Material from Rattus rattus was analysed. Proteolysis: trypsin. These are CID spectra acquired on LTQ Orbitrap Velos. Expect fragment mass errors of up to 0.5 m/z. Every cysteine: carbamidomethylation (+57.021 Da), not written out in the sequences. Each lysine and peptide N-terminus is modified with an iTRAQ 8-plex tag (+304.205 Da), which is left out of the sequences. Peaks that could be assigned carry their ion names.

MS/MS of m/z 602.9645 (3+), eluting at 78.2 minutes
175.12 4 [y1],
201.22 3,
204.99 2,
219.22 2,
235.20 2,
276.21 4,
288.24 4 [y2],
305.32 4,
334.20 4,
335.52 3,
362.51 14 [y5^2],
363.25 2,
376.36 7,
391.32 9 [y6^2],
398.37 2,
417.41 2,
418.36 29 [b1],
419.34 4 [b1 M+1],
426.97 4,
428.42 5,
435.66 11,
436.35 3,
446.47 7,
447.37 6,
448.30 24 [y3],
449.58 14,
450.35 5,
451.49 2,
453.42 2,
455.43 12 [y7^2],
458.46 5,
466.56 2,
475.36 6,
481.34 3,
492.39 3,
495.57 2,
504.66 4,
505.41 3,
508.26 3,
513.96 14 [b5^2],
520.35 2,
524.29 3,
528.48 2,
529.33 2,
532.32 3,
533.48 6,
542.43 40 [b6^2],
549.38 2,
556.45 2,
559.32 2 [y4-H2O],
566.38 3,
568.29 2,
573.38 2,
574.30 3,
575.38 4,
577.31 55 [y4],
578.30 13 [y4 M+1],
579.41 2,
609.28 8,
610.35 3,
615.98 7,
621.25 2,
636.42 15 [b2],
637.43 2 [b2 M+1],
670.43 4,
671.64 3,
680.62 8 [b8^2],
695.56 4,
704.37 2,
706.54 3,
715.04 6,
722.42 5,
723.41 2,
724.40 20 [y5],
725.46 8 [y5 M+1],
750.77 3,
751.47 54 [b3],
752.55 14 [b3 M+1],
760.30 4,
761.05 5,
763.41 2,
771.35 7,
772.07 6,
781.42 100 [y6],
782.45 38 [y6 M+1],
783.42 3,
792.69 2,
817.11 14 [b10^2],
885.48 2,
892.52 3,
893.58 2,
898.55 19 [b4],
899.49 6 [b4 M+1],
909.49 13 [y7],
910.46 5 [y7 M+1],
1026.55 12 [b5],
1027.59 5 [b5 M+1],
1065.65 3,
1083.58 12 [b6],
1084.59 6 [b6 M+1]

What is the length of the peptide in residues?
Its length is 11 residues.

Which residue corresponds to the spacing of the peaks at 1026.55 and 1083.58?
For a gap of 57.03, the match is glycine (G), with residue mass 57.02.

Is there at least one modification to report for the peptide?
Yes, the peptide bears dioxidation on W2.

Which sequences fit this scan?
LW[+31.9898]DFQGFECIR - very likely

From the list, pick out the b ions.
b1, b2, b3, b4, b5, b6, b8 and b10.

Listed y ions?
y1, y2, y3, y4, y5, y6 and y7.

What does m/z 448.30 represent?
The ion at m/z 448.30 is y3, corresponding to the last 3 residues (CIR), charge 1+.